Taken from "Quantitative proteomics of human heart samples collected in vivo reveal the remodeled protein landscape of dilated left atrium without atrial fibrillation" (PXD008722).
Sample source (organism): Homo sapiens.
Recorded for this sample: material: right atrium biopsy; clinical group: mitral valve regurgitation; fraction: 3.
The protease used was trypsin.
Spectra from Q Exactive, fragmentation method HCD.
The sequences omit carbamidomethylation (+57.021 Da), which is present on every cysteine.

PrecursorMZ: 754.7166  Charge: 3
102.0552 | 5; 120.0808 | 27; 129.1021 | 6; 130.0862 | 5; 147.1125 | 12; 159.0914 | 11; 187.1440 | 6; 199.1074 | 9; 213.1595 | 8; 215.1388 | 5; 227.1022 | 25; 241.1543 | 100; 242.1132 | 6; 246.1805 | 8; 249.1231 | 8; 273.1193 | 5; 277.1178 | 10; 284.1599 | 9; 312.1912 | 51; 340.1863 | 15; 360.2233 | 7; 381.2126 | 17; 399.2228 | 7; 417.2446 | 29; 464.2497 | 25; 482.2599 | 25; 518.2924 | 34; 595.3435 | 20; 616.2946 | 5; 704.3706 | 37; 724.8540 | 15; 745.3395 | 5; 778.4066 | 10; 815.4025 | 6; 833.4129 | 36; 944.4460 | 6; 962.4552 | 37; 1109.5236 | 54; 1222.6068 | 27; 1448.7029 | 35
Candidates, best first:
  (+27.99)-IVASTLSNPELFEEWTGNVK | 85%
Error: +2.8 ppm; Share of listed intensity explained: 94%; Cleavages seen: 14 of 19; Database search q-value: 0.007; Organism: Homo sapiens; Residues the ladder does not order: I1-V2, T5-N8, P9-E10
Ion assignments: imm(E) at 102.0552; imm(F) at 120.0808; y1-18 at 129.1021; y1-17 at 130.0862; y1 at 147.1125; imm(W) at 159.0914; internal-TL-28 at 187.1440; internal-PE-28 at 199.1074; a2 at 213.1595; internal-TL at 215.1388; internal-PE at 227.1022; b2 at 241.1543; y2 at 246.1805; internal-FE-28 at 249.1231; internal-TGN at 273.1193; internal-FE at 277.1178; b3 at 312.1912; internal-PEL at 340.1863; y3 at 360.2233; b4-18 at 381.2126; b4 at 399.2228; y4 at 417.2446; b5-18 at 482.2599; y5 at 518.2924; b6-18 at 595.3435; internal-PELFE at 616.2946; y6 at 704.3706; y12^2+ at 724.8540; internal-PELFEE at 745.3395; y7-18 at 815.4025; y7 at 833.4129; y8-18 at 944.4460; y8 at 962.4552; y9 at 1109.5236; y10 at 1222.6068; y12 at 1448.7029